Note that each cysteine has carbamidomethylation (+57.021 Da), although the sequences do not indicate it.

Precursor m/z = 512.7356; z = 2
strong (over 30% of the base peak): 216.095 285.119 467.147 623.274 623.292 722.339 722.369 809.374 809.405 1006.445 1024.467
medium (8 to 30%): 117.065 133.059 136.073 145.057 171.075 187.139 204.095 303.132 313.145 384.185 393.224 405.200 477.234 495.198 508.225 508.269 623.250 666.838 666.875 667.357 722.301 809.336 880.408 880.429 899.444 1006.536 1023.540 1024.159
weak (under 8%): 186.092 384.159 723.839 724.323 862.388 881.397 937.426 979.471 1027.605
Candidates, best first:
- SGASVDDAFR, secure
PTMs: none
Chemical formula: C42H65N13O17
Monoisotopic mass: 1023.4621 Da
Error: -5.4 ppm
Explained intensity: 47%
Backbone bonds with an ion: 6 of 9
Precursor neutral mass: 1023.457 Da
Order taken from the database: A8-R10
Explained peaks:
m/z 117.065: a2
m/z 145.057: b2
m/z 216.095: b3
m/z 285.119: b4-H2O
m/z 303.132: b4
m/z 384.185: b5-H2O
m/z 393.224: y3
m/z 405.200: y7^2
m/z 623.274: y5
m/z 722.339: y6
m/z 809.374: y7
m/z 862.388: y8-H2O
m/z 880.408: y8
m/z 937.426: y9
m/z 1024.467: precursor

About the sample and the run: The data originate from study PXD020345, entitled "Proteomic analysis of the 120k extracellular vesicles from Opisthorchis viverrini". Material from Opisthorchis viverrini was analysed. Sample conditions: material: 120k extracellular vesicles from adult worm excretory/secretory products; medium: RPMI 1640 with 1% glucose; fraction: gel slice 4. Digestion of the proteins employed trypsin. Note that the instrument was TripleTOF 6600.